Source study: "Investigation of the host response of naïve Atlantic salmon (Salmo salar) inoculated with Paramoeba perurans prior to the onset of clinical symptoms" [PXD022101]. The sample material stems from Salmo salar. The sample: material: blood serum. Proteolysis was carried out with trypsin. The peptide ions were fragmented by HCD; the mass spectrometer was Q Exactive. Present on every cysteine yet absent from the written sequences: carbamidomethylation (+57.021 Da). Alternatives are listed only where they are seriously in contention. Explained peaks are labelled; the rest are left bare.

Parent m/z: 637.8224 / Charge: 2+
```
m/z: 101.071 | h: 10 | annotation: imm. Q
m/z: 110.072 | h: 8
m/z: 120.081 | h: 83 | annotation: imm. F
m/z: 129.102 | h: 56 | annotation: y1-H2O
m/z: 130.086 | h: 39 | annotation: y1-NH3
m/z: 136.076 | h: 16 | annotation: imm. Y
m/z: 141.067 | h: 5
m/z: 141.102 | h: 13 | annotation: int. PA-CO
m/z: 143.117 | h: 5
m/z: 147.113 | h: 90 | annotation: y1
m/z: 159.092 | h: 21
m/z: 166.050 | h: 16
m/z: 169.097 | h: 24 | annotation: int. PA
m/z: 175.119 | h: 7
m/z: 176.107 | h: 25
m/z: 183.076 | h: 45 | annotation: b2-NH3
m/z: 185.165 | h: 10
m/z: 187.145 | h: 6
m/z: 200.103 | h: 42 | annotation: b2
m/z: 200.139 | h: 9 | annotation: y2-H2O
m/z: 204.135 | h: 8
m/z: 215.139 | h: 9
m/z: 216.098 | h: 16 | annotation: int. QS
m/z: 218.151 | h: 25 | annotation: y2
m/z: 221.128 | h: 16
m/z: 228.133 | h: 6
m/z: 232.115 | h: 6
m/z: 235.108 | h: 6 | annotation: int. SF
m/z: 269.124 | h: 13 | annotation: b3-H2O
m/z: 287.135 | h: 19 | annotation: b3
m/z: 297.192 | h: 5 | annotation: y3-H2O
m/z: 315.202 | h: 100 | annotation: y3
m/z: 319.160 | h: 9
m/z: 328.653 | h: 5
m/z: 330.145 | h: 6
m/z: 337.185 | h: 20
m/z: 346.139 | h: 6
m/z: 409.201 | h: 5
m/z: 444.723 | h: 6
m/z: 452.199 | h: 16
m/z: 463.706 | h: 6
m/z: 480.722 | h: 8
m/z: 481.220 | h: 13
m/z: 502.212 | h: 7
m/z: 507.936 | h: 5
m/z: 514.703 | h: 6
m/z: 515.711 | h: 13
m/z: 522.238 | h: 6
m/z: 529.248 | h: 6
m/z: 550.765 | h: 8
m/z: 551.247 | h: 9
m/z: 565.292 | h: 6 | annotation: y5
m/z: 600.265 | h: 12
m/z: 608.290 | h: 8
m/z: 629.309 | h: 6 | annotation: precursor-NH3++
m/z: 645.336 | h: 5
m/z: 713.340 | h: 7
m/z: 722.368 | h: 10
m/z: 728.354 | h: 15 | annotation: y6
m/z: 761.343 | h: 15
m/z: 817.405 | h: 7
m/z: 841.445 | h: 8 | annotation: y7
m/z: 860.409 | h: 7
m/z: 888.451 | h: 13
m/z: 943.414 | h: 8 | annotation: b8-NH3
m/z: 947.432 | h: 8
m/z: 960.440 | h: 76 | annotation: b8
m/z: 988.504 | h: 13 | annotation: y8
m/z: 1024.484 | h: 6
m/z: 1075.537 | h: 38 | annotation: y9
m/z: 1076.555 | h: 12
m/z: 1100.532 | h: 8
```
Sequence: AQSFIYIDPAK plus a sodium ion in place of a proton (+21.982 Da), site not determined
Estimated probability: 90%
Protein's organism: Salmo salar
Observed mass: 1273.630 Da